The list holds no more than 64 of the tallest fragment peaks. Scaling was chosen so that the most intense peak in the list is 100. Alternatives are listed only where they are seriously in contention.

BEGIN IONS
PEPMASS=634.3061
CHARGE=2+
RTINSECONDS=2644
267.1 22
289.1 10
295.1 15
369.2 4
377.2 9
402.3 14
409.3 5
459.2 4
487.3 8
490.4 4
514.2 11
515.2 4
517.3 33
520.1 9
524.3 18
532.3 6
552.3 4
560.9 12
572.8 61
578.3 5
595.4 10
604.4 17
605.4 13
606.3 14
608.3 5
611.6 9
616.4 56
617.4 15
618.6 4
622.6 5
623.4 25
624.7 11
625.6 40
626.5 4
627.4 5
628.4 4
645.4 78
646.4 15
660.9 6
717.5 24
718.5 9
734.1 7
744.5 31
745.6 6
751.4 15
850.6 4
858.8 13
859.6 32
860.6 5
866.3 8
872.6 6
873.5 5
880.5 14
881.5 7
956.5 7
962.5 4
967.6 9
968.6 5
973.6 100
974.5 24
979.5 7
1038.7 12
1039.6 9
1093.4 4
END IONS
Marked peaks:
y8	973.6
y5	645.4
p-H2O^2	625.6
y4	517.3
y7	859.6
y6	744.5
b5	623.4
y8 iso1	974.5
a2	267.1
b4	524.3
b2	295.1
y5 iso1	646.4
b6	751.4
b5-NH3	606.3
y3	402.3
y9^2	560.9
y2	289.1
y8^2	487.3
b7	866.3
y8-NH3	956.5
b8	979.5
y6 iso1	745.6
b3	409.3
y7 iso1	860.6
y5-H2O	627.4
b8-NH3	962.5
b9	1093.4
Sequence: FFNDVQDLNR 0.99
Mods: none
Elemental formula: C56H82N16O18
Calculated mass: 1266.5993 Da
Precursor error: -1.3 ppm
Bonds covered: 9 of 9
Precursor neutral mass: 1266.598 Da

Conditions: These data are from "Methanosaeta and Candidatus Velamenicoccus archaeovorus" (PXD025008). Conditions of this sample: run type: fraction series; organism: Methanosaeta and Candidatus Velamenicoccus archaeovorus (enrichment culture); material: cells; medium: methanogenic medium with limonene as carbon source; fraction: gel slice 10. Proteolysis was carried out with trypsin. The measurements used LTQ Orbitrap Velos as the mass spectrometer and CID for fragmentation. Fragment tolerance: 0.5 m/z.